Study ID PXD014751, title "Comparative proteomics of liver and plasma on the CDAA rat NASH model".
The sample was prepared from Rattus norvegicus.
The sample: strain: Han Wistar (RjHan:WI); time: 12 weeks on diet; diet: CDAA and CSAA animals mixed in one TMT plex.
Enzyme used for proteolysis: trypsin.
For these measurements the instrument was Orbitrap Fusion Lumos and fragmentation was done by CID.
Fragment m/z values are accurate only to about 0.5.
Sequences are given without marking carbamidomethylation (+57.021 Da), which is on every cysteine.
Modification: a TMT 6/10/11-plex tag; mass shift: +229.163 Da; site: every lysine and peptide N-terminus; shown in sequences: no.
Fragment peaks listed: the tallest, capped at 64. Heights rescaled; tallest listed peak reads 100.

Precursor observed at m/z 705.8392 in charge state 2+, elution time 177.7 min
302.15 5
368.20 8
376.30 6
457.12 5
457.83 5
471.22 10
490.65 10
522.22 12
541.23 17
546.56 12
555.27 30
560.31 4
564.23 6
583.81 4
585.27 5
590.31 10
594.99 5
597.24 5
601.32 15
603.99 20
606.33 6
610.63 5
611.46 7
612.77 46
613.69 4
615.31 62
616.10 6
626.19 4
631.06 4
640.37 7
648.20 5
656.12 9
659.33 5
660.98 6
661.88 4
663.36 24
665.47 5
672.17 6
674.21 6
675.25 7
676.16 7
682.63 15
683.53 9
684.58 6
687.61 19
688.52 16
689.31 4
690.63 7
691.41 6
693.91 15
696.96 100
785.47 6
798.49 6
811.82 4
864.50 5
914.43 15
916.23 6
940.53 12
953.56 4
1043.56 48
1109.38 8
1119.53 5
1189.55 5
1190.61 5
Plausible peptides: {"NLQEAEEWY": "high"}
Modifications: only the fixed ones
Matched intensity: 25%
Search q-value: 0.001
Precursor neutral mass: 1409.664 Da
Assignments: 368.20 (y2), 585.27 (b3), 626.19 (y4), 696.96 (precursor-18^2+), 785.47 (b5), 914.43 (b6), 1043.56 (b7)